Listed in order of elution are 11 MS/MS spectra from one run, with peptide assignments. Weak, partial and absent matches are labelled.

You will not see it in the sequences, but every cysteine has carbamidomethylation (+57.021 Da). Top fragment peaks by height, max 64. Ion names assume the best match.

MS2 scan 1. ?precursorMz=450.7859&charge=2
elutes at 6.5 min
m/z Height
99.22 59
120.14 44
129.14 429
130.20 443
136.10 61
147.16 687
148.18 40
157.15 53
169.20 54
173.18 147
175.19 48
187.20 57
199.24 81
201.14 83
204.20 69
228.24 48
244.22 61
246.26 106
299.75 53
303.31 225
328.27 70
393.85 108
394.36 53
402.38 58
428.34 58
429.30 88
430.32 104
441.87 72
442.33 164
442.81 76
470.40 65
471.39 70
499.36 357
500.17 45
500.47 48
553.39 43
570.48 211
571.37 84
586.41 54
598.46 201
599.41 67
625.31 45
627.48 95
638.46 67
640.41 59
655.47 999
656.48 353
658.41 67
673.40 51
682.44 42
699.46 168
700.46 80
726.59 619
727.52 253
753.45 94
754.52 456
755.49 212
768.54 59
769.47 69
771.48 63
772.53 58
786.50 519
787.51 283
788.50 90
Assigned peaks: 147.16 y1 | 246.26 y2 | 303.31 y3 | 402.38 y4 | 586.41 y6 | 428.34 b4 | 499.36 b5 | 598.46 b6 | 655.47 b7 | 754.52 b8 | 130.20 y1-NH3 | 228.24 y2-H2O | 638.46 b7-NH3 | 129.14 a1 | 471.39 a5 | 570.48 a6 | 627.48 a7 | 441.87 prec-H2O++ | 500.17 b5 iso1 | 599.41 b6 iso1 | 656.48 b7 iso1 | 755.49 b8 iso1
Peptide: RGTIAVGVK (prob. 99%)
Error: +2.2 ppm
Matched intensity: 55%
Observed mass: 899.557 Da
Order not shown by the fragments: R1-T3

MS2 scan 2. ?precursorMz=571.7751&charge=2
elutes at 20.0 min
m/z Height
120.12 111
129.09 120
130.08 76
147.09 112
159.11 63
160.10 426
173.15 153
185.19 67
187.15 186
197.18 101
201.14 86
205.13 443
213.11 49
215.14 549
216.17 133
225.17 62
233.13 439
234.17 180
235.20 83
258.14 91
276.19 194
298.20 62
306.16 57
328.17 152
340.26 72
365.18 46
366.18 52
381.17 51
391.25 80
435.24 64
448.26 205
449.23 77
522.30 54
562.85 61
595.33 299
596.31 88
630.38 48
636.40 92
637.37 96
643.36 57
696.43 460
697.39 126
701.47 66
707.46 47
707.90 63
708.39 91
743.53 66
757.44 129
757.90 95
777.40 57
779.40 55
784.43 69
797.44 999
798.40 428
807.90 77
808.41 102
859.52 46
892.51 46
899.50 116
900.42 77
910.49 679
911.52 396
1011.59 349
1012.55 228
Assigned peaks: 147.09 y1 | 276.19 y2 | 391.25 y3 | 448.26 y4 | 595.33 y5 | 298.20 y5++ | 696.43 y6 | 797.44 y7 | 910.49 y8 | 1011.59 y9 | 233.13 b2 | 129.09 y1-H2O | 258.14 y2-H2O | 779.40 y7-H2O | 892.51 y8-H2O | 215.14 b2-H2O | 328.17 b3-H2O | 205.13 a2 | 562.85 prec-H2O++ | 120.12 Imm-F | 449.23 y4 iso1 | 596.31 y5 iso1 | 697.39 y6 iso1 | 798.40 y7 iso1 | 911.52 y8 iso1 | 1012.55 y9 iso1
Peptide: MTITTFGDEK (prob. 99%)
Error: +2.7 ppm
Matched intensity: 66%
Observed mass: 1141.536 Da
Order not shown by the fragments: none

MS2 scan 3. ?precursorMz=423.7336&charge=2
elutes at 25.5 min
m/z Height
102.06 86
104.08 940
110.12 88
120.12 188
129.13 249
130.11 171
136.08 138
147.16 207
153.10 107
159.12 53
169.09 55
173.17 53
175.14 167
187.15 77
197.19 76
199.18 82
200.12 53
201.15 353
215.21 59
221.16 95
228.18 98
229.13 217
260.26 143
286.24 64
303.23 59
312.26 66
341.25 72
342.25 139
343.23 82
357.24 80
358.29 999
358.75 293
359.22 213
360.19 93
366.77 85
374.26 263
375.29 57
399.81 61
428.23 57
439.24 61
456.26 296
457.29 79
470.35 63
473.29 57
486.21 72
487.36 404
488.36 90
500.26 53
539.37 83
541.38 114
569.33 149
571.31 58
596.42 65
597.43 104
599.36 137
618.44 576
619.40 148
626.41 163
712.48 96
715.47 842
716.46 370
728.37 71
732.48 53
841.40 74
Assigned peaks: 147.16 y1 | 260.26 y2 | 374.26 y3 | 487.36 y4 | 618.44 y5 | 715.47 y6 | 358.29 y6++ | 229.13 b2 | 360.19 b3 | 473.29 b4 | 129.13 y1-H2O | 357.24 y3-NH3 | 470.35 y4-NH3 | 342.25 b3-H2O | 569.33 b5-H2O | 201.15 a2 | 375.29 y3 iso1 | 488.36 y4 iso1 | 619.40 y5 iso1 | 716.46 y6 iso1
Peptide: MPMLNLK (prob. 99%)
Error: +2.7 ppm
Matched intensity: 51%
Observed mass: 845.453 Da
Order not shown by the fragments: none

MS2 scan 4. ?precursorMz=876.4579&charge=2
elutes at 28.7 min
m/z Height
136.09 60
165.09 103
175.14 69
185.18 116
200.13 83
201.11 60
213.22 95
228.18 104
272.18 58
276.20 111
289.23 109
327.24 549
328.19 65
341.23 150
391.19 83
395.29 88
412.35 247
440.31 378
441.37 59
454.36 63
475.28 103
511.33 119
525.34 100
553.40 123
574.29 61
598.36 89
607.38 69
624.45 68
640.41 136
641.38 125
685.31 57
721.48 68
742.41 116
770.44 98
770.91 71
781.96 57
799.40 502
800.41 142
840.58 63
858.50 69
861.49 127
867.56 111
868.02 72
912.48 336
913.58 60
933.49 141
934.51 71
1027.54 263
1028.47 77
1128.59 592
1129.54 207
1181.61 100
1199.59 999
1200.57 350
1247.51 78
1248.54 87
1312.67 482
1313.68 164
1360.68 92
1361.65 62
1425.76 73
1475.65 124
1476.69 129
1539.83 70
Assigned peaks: 175.14 y1 | 598.36 y6 | 685.31 y7 | 742.41 y8 | 799.40 y9 | 912.48 y10 | 1027.54 y11 | 1128.59 y12 | 1199.59 y13 | 1312.67 y14 | 1425.76 y15 | 1539.83 y16 | 770.44 y16++ | 213.22 b2 | 327.24 b3 | 440.31 b4 | 553.40 b5 | 624.45 b6 | 840.58 b8 | 272.18 y2-H2O | 391.19 y9-H2O++ | 1181.61 y13-H2O | 607.38 b6-NH3 | 185.18 a2 | 412.35 a4 | 525.34 a5 | 867.56 prec-H2O++ | 441.37 b4 iso1 | 800.41 y9 iso1 | 913.58 y10 iso1 | 1028.47 y11 iso1 | 1129.54 y12 iso1 | 1200.57 y13 iso1 | 1313.68 y14 iso1
Peptide: IVNLLATDLGGSGGGHDR (prob. 99%)
Error: +2.9 ppm
Matched intensity: 71%
Observed mass: 1750.901 Da
Order not shown by the fragments: I1-V2, G13-D17

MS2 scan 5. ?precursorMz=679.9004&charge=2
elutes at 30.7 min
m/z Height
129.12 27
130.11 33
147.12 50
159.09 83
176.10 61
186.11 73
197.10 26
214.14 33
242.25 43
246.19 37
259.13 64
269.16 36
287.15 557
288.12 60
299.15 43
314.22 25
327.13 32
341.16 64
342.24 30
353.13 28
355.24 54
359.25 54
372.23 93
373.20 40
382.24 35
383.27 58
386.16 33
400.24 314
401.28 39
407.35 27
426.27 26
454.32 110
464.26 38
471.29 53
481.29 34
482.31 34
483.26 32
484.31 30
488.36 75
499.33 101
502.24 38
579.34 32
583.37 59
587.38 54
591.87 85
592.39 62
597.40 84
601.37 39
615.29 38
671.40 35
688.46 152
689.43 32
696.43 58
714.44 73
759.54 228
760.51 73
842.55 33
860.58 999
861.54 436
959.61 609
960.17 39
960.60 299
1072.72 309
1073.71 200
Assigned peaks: 147.12 y1 | 246.19 y2 | 359.25 y3 | 488.36 y4 | 587.38 y5 | 688.46 y6 | 759.54 y7 | 860.58 y8 | 959.61 y9 | 1072.72 y10 | 159.09 b2 | 287.15 b3 | 400.24 b4 | 499.33 b5 | 129.12 y1-H2O | 130.11 y1-NH3 | 842.55 y8-H2O | 591.87 y11-H2O++ | 269.16 b3-H2O | 382.24 b4-H2O | 383.27 b4-NH3 | 481.29 b5-H2O | 583.37 b6-NH3 | 259.13 a3 | 372.23 a4 | 401.28 b4 iso1 | 689.43 y6 iso1 | 760.51 y7 iso1 | 861.54 y8 iso1 | 1073.71 y10 iso1
Peptide: TGQLVTATVELVK (prob. 99%)
Error: +3.4 ppm
Matched intensity: 73%
Observed mass: 1357.786 Da
Order not shown by the fragments: T1-G2

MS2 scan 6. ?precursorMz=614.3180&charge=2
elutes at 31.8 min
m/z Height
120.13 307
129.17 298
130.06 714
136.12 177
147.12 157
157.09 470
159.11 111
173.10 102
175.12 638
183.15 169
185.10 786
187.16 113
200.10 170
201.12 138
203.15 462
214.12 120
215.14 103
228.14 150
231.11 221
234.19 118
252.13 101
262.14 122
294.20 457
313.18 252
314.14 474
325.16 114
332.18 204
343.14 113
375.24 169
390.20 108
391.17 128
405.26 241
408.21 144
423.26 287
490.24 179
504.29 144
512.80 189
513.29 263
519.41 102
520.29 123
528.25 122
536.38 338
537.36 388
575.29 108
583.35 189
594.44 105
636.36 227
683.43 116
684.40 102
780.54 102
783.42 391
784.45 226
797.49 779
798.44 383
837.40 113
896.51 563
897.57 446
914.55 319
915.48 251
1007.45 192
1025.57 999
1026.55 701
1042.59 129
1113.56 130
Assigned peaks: 147.12 y1 | 294.20 y2 | 423.26 y3 | 536.38 y4 | 683.43 y5 | 797.49 y6 | 896.51 y7 | 1025.57 y8 | 513.29 y8++ | 203.15 b2 | 332.18 b3 | 129.17 y1-H2O | 405.26 y3-H2O | 185.10 b2-H2O | 314.14 b3-H2O | 528.25 b5-NH3 | 175.12 a2 | 120.13 Imm-F | 798.44 y6 iso1 | 1026.55 y8 iso1
Peptide: TTEVNFIEFK (prob. 99%)
Error: +2.6 ppm
Matched intensity: 51%
Observed mass: 1226.621 Da
Order not shown by the fragments: none

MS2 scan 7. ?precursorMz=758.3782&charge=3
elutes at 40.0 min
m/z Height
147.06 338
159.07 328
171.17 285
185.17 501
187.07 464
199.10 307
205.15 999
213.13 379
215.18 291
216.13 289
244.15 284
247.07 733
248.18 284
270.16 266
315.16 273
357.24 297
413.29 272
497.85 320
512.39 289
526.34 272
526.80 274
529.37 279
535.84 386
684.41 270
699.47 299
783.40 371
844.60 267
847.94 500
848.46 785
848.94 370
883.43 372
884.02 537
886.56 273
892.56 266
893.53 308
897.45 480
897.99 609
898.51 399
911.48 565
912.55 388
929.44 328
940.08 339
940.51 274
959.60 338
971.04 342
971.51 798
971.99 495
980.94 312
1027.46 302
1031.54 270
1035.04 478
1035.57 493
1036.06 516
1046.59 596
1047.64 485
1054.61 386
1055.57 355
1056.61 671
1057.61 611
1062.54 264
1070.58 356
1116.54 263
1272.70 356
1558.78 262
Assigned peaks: 205.15 y2 | 886.56 y8 | 1046.59 y9 | 171.17 b2 | 783.40 b7 | 911.48 b9 | 847.94 b17++ | 897.45 b18++ | 971.04 b19++ | 1035.04 b20++ | 315.16 y3-H2O | 699.47 y6-NH3 | 1116.54 y10-NH3 | 893.53 b9-H2O | 526.34 b11-H2O++ | 357.24 a4 | 912.55 b9 iso1 | 1047.64 y9 iso1
Peptide: IGLTHNFGATGASCAVHVFQSV (prob. 90%)
Error: +3.0 ppm
Matched intensity: 29%
Observed mass: 2272.113 Da
Order not shown by the fragments: I1-G2, L3-F7, G8-A9, T10-S13, A15-H17, S21-V22

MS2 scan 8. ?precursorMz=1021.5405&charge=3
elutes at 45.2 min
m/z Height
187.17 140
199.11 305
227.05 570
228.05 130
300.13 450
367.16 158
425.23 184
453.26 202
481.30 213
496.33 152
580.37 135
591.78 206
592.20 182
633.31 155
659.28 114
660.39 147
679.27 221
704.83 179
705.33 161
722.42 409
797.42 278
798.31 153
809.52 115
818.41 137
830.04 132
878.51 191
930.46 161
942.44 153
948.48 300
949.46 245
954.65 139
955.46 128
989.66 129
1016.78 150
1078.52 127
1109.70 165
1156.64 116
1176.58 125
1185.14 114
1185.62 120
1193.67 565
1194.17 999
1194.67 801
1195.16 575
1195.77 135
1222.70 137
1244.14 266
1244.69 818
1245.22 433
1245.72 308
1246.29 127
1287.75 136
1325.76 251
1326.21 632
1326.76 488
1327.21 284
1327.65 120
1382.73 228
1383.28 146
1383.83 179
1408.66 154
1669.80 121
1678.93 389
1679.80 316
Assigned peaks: 481.30 y8++ | 1678.93 y14 | 1109.70 y19++ | 1193.67 y21++ | 1244.14 y22++ | 830.04 y22+++ | 1325.76 y23++ | 187.17 b2 | 300.13 b3 | 930.46 b17++ | 659.28 b6-H2O | 1679.80 y14 iso1
Peptide: EGLIYTPAQLAVKPYLTQDSEIQITDR (prob. 90%)
Error: +0.8 ppm
Matched intensity: 20%
Observed mass: 3061.600 Da
Order not shown by the fragments: E1-G2, P7-A8, Q9-K13, P14-T17, Q18-D19, S20-R27

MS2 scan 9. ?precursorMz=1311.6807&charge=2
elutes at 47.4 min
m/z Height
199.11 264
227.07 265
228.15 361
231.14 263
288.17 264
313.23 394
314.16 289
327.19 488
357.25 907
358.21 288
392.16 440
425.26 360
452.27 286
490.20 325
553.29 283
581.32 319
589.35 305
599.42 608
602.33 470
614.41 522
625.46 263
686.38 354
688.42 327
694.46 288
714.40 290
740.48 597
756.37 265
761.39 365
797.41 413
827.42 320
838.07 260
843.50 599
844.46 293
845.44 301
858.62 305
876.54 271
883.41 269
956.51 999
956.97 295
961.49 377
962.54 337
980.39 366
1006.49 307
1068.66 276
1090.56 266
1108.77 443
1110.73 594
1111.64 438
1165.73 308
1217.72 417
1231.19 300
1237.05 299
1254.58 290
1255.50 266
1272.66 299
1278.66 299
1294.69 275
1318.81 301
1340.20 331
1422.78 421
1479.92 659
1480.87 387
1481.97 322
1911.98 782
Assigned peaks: 614.41 y5 | 1272.66 y12 | 1911.98 y19 | 956.51 y19++ | 357.25 b3 | 1006.49 b9 | 1254.58 y12-H2O | 756.37 y15-H2O++ | 227.07 b2-NH3 | 452.27 b4-H2O | 581.32 b5-NH3 | 694.46 b6-NH3 | 358.21 b3 iso1 | 1255.50 y12-H2O iso1
Peptide: ENILQIPPTSAGEGTGSNEIPAWIK (prob. 60%)
Observed mass: 2621.347 Da

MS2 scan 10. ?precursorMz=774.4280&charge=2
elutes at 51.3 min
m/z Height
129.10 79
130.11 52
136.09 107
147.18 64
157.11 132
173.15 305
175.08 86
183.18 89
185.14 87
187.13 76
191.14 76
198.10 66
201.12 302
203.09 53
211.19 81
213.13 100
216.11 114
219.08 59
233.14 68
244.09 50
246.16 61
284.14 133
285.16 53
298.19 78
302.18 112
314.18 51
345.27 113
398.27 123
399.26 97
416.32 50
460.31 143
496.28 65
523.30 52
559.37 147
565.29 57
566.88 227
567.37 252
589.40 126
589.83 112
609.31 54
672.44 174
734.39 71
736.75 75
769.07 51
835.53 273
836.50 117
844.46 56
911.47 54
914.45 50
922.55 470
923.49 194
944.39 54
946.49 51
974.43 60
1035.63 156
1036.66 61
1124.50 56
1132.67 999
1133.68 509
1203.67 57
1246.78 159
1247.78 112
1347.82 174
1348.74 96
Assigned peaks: 175.08 y1 | 246.16 y2 | 345.27 y3 | 460.31 y4 | 559.37 y5 | 672.44 y6 | 835.53 y7 | 922.55 y8 | 1035.63 y9 | 1132.67 y10 | 566.88 y10++ | 1246.78 y11 | 1347.82 y12 | 201.12 b2 | 302.18 b3 | 416.32 b4 | 1203.67 b11 | 157.11 y1-H2O | 183.18 b2-H2O | 284.14 b3-H2O | 398.27 b4-H2O | 496.28 b5-NH3 | 609.31 b6-NH3 | 173.15 a2 | 136.09 Imm-Y | 836.50 y7 iso1 | 923.49 y8 iso1 | 1036.66 y9 iso1 | 1133.68 y10 iso1 | 1247.78 y11 iso1 | 1348.74 y12 iso1
Peptide: SITNPLSYLVDVAR (prob. 99%)
Error: +3.8 ppm
Matched intensity: 70%
Observed mass: 1546.841 Da
Order not shown by the fragments: S1-I2

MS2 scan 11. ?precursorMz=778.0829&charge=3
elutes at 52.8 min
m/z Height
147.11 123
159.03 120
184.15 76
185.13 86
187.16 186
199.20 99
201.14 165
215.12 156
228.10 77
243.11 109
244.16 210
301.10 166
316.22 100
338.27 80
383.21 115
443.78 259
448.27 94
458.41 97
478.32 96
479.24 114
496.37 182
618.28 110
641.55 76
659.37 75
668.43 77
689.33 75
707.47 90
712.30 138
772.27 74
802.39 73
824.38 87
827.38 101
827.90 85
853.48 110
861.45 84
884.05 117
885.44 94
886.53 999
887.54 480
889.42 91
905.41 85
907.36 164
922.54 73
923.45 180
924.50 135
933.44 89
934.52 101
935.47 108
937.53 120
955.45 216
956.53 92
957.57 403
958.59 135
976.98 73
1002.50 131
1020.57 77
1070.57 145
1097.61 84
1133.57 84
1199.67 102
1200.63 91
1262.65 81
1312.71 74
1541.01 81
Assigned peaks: 147.11 y1 | 448.27 y4 | 338.27 y6++ | 886.53 y8 | 443.78 y8++ | 957.57 y9 | 479.24 y9++ | 1070.57 y10 | 1199.67 y11 | 1312.71 y12 | 1541.01 y14 | 201.14 b2 | 907.36 b8 | 1020.57 b9 | 1133.57 b10 | 1262.65 b11 | 243.11 y2-NH3 | 184.15 b2-NH3 | 383.21 b4-H2O | 496.37 b5-H2O | 659.37 b6-H2O | 889.42 b8-H2O | 1002.50 b9-H2O | 887.54 y8 iso1 | 958.59 y9 iso1 | 1200.63 y11 iso1
Peptide: EAISIYDDILEIAPNNISTLK (prob. 99%)
Error: +2.5 ppm
Matched intensity: 52%
Observed mass: 2331.227 Da
Order not shown by the fragments: E1-A2, I3-D7, P14-N15, N16-I17, S18-L20

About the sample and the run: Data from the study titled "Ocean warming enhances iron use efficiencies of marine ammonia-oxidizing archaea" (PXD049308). Sample: Nitrosopumilus maritimus SCM1. Sample details: strain: SCM1; material: whole cells; medium: trace metal clean medium with 1 mM ammonia. Protein cleavage by trypsin. Acquisition was done on Orbitrap Fusion. Expect fragment mass errors of up to 0.5 m/z.